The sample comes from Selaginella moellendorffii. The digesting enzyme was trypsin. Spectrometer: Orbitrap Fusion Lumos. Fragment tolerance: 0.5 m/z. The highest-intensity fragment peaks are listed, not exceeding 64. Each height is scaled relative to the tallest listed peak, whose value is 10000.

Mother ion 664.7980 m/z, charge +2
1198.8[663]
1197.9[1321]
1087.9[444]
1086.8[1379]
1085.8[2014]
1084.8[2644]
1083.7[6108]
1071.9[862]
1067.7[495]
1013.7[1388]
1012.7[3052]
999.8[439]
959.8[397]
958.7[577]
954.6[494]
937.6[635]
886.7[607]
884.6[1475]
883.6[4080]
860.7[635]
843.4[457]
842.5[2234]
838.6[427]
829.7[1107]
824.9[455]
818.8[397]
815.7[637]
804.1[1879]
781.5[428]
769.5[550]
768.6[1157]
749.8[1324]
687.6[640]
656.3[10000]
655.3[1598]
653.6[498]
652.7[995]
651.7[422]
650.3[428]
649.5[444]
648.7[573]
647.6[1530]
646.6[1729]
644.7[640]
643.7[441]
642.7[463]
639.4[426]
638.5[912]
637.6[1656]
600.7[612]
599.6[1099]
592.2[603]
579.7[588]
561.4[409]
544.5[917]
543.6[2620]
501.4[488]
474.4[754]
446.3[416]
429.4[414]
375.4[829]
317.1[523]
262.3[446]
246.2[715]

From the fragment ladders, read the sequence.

The neutral mass is 1327.581 Da for the 2+ precursor at m/z 664.7980.

y series, reading in from the C-terminus, initial value water plus a proton (19.018):
y2 262.3: +243.3 = tentatively D + K/Q, or E + N, or G + W, or R + S, order unknown
y3 375.4: +113.1 = L/I
y4 474.4: +99.0 = V
y5 637.6: +163.2 = Y
y6 768.6: +131.0 = M
y7 883.6: +115.0 = D
y8 1012.7: +129.1 = E
y9 1083.7: +71.0 = A
y10 1197.9: +114.2 = N
Between the last y ion and the whole peptide (MH+): 130.7 = M

Starting from a proton (1.007), the b series reads from the N-terminus:
b2 246.2: +245.2 = tentatively M + N, order unknown
b4 446.3: +200.1 = tentatively A + E, or C + P, or L/I + S, or T + V, order unknown
b5 561.4: +115.1 = D
b? 954.6: +393.2 = an unassigned stretch
b? 1067.7: +113.1 = L/I
Last b ion to MH+ minus water: 242.9 = tentatively D + K/Q, or E + N, or G + W, or R + S, order unknown

The steps fix MNAEDMYVL<243.3>, where a mass stands for residues that they leave open. L stands for leucine or isoleucine, which have the same mass.

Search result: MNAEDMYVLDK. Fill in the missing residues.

The gap of 243.3 is DK, calculated 243.122.
Its calculated mass is 1327.579 Da, and the precursor gives 1327.581.

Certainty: 99%
Peak assignments: b2 = 246.2, y2 = 262.3, y3 = 375.4, b4-NH3 = 429.4, b4 = 446.3, y4 = 474.4, b5 = 561.4, y10^2 = 599.6, y5 = 637.6, y5 isotope = 638.5, y6 = 768.6, y6 isotope = 769.5, b7-NH3 = 838.6, y7 = 883.6, y7 isotope = 884.6, b8-NH3 = 937.6, b8 = 954.6, y8 = 1012.7, y8 isotope = 1013.7, b9 = 1067.7, y9 = 1083.7, y9 isotope = 1084.8, y10 = 1197.9, y10 isotope = 1198.8